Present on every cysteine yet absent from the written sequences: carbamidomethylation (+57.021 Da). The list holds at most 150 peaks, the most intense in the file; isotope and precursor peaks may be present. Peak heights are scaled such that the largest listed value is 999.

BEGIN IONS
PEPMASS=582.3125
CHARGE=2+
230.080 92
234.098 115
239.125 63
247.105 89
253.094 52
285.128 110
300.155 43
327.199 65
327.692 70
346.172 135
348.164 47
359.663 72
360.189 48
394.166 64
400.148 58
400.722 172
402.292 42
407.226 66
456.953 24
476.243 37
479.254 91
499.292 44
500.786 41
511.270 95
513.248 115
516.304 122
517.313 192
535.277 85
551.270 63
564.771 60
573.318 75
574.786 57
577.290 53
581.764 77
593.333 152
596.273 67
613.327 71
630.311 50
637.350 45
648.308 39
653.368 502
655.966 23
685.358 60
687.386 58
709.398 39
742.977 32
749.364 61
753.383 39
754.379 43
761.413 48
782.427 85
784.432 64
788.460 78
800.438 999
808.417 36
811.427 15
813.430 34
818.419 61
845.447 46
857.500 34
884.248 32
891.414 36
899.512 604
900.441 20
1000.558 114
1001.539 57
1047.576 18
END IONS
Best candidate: YTVFHDLIR (0.99)
Mods: none
Calculated monoisotopic mass: 1162.6135 Da
Intensity explained: 50%
Bonds covered: 5 of 8
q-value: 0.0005
Organism: Mus musculus
Order not fixed by the main ion series: D6-R9
Peak assignments: b2-H2O 247.105, HD internal 253.094, b3-H2O 346.172, y6++ 400.722, y4-NH3 499.292, y8++ 500.786, y4 516.304, precursor-H2O++ 573.318, b5-H2O 630.311, b5 648.308, y5 653.368, y6-H2O 782.427, y6 800.438, y7 899.512, y8 1000.558

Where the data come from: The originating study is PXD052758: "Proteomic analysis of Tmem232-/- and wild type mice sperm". The material is from Mus musculus. Sample conditions: material: sperm from caudal epididymis; time: 8 weeks old; multiplexed genotypes: Tmem232 knockout and wild type. Proteins were subjected to digestion with trypsin. Spectra from timsTOF Pro. Fragments with a clear isotope pattern were recalculated as singly charged ions.